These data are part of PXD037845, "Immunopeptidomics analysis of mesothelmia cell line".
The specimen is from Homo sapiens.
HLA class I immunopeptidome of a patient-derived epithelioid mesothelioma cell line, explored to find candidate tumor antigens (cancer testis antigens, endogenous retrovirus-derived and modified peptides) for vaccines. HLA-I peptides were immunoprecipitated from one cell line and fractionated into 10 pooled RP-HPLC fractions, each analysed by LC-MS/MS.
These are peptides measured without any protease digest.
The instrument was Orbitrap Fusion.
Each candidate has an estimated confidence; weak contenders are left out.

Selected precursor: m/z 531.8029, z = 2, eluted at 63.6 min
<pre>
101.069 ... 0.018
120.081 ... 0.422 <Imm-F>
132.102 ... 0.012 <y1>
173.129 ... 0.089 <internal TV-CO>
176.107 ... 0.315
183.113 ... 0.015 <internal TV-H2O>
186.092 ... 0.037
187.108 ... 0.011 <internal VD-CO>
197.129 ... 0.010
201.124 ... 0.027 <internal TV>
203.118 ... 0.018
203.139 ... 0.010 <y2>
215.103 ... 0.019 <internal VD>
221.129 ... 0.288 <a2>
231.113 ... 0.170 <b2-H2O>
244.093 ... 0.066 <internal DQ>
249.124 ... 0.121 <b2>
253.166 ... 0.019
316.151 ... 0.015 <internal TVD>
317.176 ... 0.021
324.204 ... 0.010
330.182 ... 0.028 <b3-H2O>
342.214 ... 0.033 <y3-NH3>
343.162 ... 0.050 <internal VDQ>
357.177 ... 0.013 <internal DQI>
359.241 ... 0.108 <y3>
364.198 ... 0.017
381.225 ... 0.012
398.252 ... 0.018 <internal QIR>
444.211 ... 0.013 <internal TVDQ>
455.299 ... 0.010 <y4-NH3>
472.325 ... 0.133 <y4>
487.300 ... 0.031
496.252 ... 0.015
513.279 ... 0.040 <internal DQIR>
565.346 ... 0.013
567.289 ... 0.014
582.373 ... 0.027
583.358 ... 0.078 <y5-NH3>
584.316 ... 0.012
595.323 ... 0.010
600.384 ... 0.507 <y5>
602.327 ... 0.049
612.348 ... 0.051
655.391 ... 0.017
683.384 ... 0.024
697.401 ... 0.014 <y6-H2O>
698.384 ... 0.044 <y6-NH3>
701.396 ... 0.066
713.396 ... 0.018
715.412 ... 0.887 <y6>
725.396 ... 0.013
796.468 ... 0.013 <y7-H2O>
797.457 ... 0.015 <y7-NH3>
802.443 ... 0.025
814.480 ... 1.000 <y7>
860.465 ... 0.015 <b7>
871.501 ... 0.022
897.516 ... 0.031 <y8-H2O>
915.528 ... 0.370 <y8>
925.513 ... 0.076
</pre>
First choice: FTVDQIRAI
Conf.: 99%
Modified residues: none; Monoisotopic mass: 1061.5869 Da; Mass error: +4.0 ppm; Explained intensity: 83%; Cleavages seen: 8 of 8; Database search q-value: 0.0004; Taxon: Homo sapiens; Neutral mass: 1061.591 Da; Order taken from the database: none